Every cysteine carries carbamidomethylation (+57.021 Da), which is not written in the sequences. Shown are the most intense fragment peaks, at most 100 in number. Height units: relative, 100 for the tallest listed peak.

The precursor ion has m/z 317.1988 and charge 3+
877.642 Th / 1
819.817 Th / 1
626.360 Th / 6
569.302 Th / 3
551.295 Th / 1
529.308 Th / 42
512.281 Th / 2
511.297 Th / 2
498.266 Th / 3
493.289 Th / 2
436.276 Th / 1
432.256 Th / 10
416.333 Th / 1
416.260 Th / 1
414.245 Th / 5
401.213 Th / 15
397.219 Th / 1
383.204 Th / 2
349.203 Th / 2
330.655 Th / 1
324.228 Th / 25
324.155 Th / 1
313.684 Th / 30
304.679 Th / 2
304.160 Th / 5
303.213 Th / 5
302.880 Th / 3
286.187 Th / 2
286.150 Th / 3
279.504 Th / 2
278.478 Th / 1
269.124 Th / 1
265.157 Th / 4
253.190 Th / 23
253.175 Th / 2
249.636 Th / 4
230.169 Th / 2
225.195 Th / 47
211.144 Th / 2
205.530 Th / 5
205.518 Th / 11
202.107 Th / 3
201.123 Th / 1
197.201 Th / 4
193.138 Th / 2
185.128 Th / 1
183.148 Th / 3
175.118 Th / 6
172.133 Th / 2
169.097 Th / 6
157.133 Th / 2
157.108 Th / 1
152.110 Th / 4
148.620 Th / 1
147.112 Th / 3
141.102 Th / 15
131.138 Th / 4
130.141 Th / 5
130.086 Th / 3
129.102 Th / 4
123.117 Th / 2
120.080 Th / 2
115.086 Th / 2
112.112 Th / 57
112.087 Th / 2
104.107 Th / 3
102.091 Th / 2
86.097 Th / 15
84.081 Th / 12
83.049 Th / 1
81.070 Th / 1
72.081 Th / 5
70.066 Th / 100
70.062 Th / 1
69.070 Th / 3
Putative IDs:
  ILPPPERK, weak, 40%
  ILPPEPRK, very weak, 35%
The peaks leave doubt about the order of one residue pair.
Peaks accounted for for the leading candidate: imm. P 70.066, imm. K-NH3 84.081, imm. L/I 86.097, imm. R-NH3 112.087, y1-H2O 129.102, y1-NH3 130.086, y1 147.112, y2^2 152.110, int LP-CO 183.148, int LP 211.144, y4^2 265.157, y7^3 279.504, int ER 286.150, y2-NH3 286.187, y2 303.213, y5-H2O^2 304.679, y5^2 313.684, int PPE 324.155, b3 324.228, int PER 383.204, y3-H2O 414.245, y3 432.256, y4-H2O 511.297, y4-NH3 512.281, y4 529.308, y5 626.360

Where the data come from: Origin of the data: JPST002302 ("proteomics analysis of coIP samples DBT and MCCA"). In terms of species, the sample is from Mus musculus. Experimental condition: treatment: anti-MCCA antibody pull-down. The digesting enzyme was trypsin. Precursors were fragmented using HCD; instrument: Q Exactive.